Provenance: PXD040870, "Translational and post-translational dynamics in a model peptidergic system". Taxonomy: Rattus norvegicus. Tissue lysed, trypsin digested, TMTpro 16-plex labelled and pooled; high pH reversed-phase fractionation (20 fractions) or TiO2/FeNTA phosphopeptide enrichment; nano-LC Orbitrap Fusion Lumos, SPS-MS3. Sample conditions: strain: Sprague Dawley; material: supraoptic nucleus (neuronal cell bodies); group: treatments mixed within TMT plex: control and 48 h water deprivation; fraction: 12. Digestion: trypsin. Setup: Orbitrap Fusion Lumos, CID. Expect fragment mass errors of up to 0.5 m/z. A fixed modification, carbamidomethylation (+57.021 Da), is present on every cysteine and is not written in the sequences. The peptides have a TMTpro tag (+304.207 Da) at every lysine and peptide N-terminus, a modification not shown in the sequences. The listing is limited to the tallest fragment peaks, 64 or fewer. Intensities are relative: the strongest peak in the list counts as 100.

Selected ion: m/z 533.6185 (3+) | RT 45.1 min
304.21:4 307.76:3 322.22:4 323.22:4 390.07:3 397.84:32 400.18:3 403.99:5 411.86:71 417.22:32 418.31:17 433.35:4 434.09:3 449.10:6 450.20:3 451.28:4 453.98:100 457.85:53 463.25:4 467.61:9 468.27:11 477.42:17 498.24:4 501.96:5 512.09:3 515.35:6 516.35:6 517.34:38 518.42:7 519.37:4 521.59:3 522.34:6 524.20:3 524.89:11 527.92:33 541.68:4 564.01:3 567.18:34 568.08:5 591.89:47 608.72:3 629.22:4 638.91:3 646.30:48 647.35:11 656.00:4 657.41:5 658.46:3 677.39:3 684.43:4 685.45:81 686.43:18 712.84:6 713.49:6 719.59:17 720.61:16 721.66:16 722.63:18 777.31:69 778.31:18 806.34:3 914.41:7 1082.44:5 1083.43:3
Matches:
* IVPAHMNDQNR, probability 99%
Elemental formula: C61[13C]7H112N20[15N]2O20S | Calculated monoisotopic mass: 1597.8319 Da | Mass error: +1.1 ppm | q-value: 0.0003 | Measured neutral mass: 1597.834 Da | Residues the ladder does not order: I1-V2, P3-A4, N7-D8
Explained peaks: [(417.22, "y3"), (646.30, "y5"), (777.31, "y6"), (914.41, "y7"), (457.85, "y7++"), (1082.44, "y9"), (541.68, "y9++"), (517.34, "b2"), (685.45, "b4"), (411.86, "b5++"), (477.42, "b6++"), (656.00, "b9++"), (712.84, "b10++"), (400.18, "y3-NH3"), (629.22, "y5-NH3"), (468.27, "b6-H2O++"), (527.92, "precursor-H2O+++"), (518.42, "b2 13C"), (647.35, "y5 13C"), (686.43, "b4 13C"), (778.31, "y6 13C"), (1083.43, "y9 13C")]